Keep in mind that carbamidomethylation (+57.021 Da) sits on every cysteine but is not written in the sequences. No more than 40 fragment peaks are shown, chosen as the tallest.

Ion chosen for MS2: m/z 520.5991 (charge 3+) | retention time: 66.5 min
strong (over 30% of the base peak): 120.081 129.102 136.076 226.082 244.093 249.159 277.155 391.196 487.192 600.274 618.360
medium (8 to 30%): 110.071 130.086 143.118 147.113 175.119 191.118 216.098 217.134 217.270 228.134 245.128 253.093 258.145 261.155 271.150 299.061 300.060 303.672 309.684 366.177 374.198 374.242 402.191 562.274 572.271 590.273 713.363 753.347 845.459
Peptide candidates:
1. YAHDILNDPFLNK (confidence 0.99)
Precursor error: -1.6 ppm | Explained intensity: 46% | Protein match: Malolactic enzyme (IGS65_008360, A0AAX1K1Q5) | Location: 2-14 | Measured neutral mass: 1558.775 Da | Residues whose order the peaks leave open: Y1-D4, N7-D8, P9-F10
Assignments: 110.071 -> imm(H) | 120.081 -> imm(F) | 129.102 -> y1-H2O | 130.086 -> y1-NH3 | 136.076 -> imm(Y) | 147.113 -> y1 | 261.155 -> y2 | 309.684 -> y5²⁺ | 366.177 -> internal HDI | 374.242 -> y3 | 487.192 -> b4 | 600.274 -> b5 | 618.360 -> y5 | 713.363 -> b6

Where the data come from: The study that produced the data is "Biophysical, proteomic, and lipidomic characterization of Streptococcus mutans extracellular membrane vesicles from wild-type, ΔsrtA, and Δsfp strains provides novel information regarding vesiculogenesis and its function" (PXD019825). The analysed material came from Streptococcus mutans serotype C. Experimental condition: material: cytoplasmic membrane; medium: Terleckyj defined medium; genotype: wild type. Proteins were cut into peptides with trypsin. Instrument = Q Exactive HF.